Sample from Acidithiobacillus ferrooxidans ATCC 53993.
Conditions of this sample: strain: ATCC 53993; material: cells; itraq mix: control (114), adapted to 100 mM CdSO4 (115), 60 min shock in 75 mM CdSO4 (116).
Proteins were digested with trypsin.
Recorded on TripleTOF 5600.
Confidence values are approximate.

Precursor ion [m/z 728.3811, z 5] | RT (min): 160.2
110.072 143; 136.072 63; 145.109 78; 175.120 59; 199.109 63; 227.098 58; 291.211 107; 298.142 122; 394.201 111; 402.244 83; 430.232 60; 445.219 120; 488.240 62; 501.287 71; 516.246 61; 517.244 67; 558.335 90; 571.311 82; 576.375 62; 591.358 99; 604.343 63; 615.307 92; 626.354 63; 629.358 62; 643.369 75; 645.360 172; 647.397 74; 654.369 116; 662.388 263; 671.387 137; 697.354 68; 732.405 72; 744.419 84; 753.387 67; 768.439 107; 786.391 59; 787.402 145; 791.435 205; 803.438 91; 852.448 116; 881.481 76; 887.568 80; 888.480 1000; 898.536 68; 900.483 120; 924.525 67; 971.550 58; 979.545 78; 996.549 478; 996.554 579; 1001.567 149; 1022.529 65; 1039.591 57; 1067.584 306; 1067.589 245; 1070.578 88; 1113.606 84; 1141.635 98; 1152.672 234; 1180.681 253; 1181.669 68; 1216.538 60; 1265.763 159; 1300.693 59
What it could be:
  (itraq4)-ERLEDLVAAHDLSGMEALRQEVDTAVSGVVQR (90%)
Calculated mass: 3636.8652 Da | Error: +1.1 ppm | Share of listed intensity explained: 19% | Bond coverage: 10 of 31 | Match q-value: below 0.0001 | Protein: Co-chaperone protein HscB homolog (hscB, A0A2W1KIJ2) | Position in protein: 131-162 | Precursor neutral mass: 3636.869 Da | Stretches of unproven order: E1-D5, V7-A8, H10-D11, L12-A25, G28-V29, V30-Q31
Ions assigned: 110.072 imm(H), 145.109 tag ion, 175.120 y1+, 394.201 b5++, 402.244 y3+, 558.335 y5+, 571.311 b9++, 645.360 y6+, 654.369 b4-H2O+, 697.354 b11++, 744.419 y7+, 787.402 b5+, 900.483 b6+, 1070.578 b8+, 1113.606 y11-NH3+, 1141.635 b9+